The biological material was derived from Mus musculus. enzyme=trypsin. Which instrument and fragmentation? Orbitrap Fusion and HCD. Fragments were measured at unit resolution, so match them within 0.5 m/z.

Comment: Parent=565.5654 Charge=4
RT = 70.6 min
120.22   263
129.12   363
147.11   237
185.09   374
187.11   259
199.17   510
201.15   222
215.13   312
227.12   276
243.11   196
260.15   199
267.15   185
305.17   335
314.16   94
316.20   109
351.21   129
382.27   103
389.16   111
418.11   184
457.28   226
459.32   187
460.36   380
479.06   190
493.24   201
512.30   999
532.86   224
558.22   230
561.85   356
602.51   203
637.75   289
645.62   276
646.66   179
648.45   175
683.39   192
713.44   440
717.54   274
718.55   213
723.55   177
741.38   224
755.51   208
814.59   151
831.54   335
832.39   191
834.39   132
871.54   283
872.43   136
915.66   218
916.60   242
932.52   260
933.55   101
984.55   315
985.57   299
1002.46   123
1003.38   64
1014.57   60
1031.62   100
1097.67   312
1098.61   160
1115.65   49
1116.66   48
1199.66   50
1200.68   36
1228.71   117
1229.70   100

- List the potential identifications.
  1. ILLSSGRDAALMVTNDGATILK	0.99

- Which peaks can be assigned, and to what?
  147.11 -> y1 +K; 260.15 -> y2 +L; 602.51 -> y6; 717.54 -> y7 +D; 831.54 -> y8 +N; 932.52 -> y9 +T; 1031.62 -> y10 +V; 227.12 -> b2 +IL; 984.55 -> b10; 1097.67 -> b11 +L; 1228.71 -> b12 +M; 129.12 -> y1-H2O; 1014.57 -> y10-NH3; 199.17 -> a2; 457.28 -> y4-NH3 or b9(2+); 832.39 -> y8 iso1; 933.55 -> y9 iso1; 1098.61 -> b11 iso1; 1229.70 -> b12 iso1